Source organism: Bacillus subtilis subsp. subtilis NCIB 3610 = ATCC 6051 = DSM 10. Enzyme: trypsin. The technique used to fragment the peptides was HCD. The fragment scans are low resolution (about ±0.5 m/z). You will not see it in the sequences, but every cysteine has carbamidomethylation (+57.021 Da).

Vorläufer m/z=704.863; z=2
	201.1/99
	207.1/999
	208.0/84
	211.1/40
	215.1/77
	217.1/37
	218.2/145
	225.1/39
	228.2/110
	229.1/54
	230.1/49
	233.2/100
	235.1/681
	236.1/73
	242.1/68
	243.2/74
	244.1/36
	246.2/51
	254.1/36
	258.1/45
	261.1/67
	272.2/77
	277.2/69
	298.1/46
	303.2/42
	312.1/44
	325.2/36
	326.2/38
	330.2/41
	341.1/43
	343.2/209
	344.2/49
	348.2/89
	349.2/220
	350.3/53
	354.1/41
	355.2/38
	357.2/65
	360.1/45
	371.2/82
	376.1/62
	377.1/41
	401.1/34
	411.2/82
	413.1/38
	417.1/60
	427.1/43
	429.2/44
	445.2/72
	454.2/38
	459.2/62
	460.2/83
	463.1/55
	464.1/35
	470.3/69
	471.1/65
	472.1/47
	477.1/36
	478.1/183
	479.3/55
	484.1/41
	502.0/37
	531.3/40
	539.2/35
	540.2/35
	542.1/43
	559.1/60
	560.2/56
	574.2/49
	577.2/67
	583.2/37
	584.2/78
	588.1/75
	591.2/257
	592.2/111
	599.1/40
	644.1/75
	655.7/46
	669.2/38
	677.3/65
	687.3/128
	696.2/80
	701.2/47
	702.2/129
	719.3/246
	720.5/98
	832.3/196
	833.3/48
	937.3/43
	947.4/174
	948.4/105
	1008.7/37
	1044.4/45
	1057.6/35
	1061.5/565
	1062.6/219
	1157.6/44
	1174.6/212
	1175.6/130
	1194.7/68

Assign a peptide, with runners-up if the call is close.
SFINDIQLEMAK
Certainty: almost certain

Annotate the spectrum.
207.1 → a(2)
235.1 → b(2)
1061.5 → y(9)
591.2 → y(5)
719.3 → y(6)
349.2 → y(3)
1062.6 → y(9) 13C
1174.6 → y(10)
832.3 → y(7)
478.1 → y(4)
947.4 → y(8)
218.2 → y(2)
1175.6 → y(10) 13C
702.2 → y(6)-NH3
592.2 → y(5) 13C
948.4 → y(8) 13C
201.1 → y(2)-NH3
720.5 → y(6) 13C
348.2 → b(3)
460.2 → y(4)-H2O
445.2 → b(4)-NH3
577.2 → b(5)
479.3 → y(4) 13C
350.3 → y(3) 13C
574.2 → y(5)-NH3
833.3 → y(7) 13C
1157.6 → y(10)-NH3
330.2 → b(3)-H2O
217.1 → b(2)-H2O

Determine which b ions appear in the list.
b2, b3 and b5.

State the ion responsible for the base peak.
The signal at m/z 207.1 is annotated a(2): the first 2 residues (SF), charge 1+, minus CO.

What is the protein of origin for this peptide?
SPbeta prophage-derived uncharacterized protein YopQ (yopQ, O34448), residues 29 to 40.